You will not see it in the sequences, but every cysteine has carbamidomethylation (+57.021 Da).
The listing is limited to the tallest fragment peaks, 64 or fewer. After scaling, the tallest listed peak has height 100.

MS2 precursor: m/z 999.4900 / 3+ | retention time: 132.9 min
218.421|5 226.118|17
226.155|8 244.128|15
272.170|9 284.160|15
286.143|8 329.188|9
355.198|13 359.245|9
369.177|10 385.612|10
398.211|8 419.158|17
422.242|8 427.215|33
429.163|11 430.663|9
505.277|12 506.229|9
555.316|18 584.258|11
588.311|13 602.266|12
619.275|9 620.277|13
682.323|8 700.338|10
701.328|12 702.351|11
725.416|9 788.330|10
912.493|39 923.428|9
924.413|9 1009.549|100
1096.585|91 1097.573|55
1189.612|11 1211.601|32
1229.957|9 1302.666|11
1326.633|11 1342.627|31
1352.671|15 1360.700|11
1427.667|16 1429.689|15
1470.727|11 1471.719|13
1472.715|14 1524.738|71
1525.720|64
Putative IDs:
1) (carb)-M(ox)ADQDGLKPTIDKPSEDSPPLEMLGPR (prob. 0.90)
Modified residues: carbamylation on the N-terminus and oxidation on M1; Formula: C126H206N34O46S2; Calculated mass: 2995.4267 Da; Precursor mass error: +7.2 ppm; Share of listed intensity explained: 44%; Bonds covered: 9 of 26; Protein: Inter-alpha-trypsin inhibitor heavy chain H1 (ITIH1, P19827); Taxon: Homo sapiens; Observed mass: 2995.448 Da; Stretches of unproven order: M1-K13, S15-E16, P20-L21, E22-L24, P26-R27
Annotated peaks: 1009.549 (y9), 1096.585 (y10), 1524.738 (y14), 912.493 (y8), 427.215 (internal PTID), 1211.601 (y11), 1427.667 (y13), 1472.715 (b13), 505.277 (y9 2+), 429.163 (internal PSED), 702.351 (y6), 272.170 (y2), 329.188 (y3)

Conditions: Species sampled: Homo sapiens. Recorded for this sample: material: colon mucosa biopsy (sigmoid); clinical group: healthy control; method: nanoLC C18, Q Exactive Plus, positive DDA, label-free. Fragmentation technique: HCD.